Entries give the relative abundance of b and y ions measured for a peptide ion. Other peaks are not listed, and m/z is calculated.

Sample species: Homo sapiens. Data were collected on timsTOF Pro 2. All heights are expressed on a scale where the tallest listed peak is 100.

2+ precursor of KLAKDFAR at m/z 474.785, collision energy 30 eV
242.186 23 b2
313.223 17 b3
393.224 43 y3
508.251 24 y4
556.345 16 b5
636.346 19 y5
707.383 100 y6
820.468 45 y7

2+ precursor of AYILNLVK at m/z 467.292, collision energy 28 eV
235.108 51 b2
246.181 15 y2
359.265 80 y3
473.308 50 y4
586.392 100 y5
699.476 66 y6
862.540 26 y7

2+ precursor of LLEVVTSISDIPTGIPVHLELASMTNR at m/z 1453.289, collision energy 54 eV
455.286 36 b4
608.282 100 y5
792.403 89 y7
942.551 28 b9
1057.578 75 b10

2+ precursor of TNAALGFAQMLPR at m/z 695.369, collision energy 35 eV
272.172 53 y2
287.135 92 b3
385.256 71 y3
471.256 32 b5
528.278 100 b6
644.355 63 y5
715.392 58 y6
862.460 66 y7
919.482 71 y8
1032.566 26 y9
1174.640 29 y11

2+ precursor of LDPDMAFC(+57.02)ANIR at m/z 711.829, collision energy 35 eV
229.118 57 b2
402.246 75 y3
441.198 13 b4
473.283 47 y4
572.238 80 b5
633.314 88 y5
643.276 17 b6
780.382 88 y6
851.419 100 y7
982.460 96 y8
1097.487 84 y9
1194.539 57 y10
1248.539 13 b11